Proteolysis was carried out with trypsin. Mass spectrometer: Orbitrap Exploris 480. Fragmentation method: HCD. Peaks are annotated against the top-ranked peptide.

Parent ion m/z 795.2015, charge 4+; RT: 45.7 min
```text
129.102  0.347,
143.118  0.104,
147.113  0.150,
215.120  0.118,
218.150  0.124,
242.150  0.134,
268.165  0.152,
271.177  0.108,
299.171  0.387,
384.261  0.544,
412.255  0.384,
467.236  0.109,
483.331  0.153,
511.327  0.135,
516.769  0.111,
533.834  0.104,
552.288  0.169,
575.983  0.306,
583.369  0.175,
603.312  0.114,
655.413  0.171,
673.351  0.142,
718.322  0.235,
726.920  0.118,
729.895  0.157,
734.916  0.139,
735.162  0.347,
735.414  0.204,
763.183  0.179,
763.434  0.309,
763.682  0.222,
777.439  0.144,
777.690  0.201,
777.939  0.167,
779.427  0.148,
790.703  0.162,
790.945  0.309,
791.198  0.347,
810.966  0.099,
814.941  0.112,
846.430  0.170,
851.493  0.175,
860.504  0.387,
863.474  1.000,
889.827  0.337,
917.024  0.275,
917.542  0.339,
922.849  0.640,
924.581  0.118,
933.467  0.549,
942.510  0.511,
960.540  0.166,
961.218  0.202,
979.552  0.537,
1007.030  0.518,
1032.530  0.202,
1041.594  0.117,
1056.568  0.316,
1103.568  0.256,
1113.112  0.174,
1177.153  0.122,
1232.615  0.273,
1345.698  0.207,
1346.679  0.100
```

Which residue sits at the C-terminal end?
It is lysine (K).

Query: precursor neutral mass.
Evaluating 4 × (m/z − 1.00728) gives 3176.777 Da.

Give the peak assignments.
147.113 = y1 +K, 218.150 = y2 +A, 603.312 = y6, 846.430 = y8 +KD, 933.467 = y9 +S, 467.236 = y9(2+), 1032.530 = y10 +V, 516.769 = y10(2+), 1103.568 = y11 +A, 552.288 = y11(2+), 1232.615 = y12 +E, 1345.698 = y13 +L, 673.351 = y13(2+), 729.895 = y14(2+) +I, 779.427 = y15(2+) +V, 814.941 = y16(2+) +A, 863.474 = y17(2+) +P, 575.983 = y17(3+), 942.510 = y19(2+) +GT, 1007.030 = y20(2+) +E, 1056.568 = y21(2+) +V, 1113.112 = y22(2+) +L, 1177.153 = y23(2+) +K, 889.827 = y26(3+) +DAK, 922.849 = y27(3+) +V, 960.540 = y28(3+) +L, 979.552 = y29(3+) +G, 734.916 = y29(4+), 763.183 = y30(4+) +L, 777.439 = y31(4+) +G, 242.150 = b3 +AGL, 299.171 = b4 +G, 412.255 = b5 +L, 511.327 = b6 +V, 533.834 = b11(2+), 583.369 = b12(2+) +V, 726.920 = b15(2+) +EGT, 810.966 = b17(2+) +PA, 860.504 = b18(2+) +V, 129.102 = y1-H2O, 271.177 = y3-H2O, 384.261 = a5, 483.331 = a6, 790.703 = prec-H2O(4+), 790.945 = prec-NH3(4+), 268.165 = PAV internal, 735.162 = y29(4+) isotope, 735.414 = y29(4+) 2nd isotope, 763.434 = y30(4+) isotope, 763.682 = y30(4+) 2nd isotope, 777.690 = y31(4+) isotope, 777.939 = y31(4+) 2nd isotope, 791.198 = prec-NH3(4+) isotope

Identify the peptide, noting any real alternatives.
AGLGLVDAKKLVEGTPAVILEAVSKDEANAAK (99%)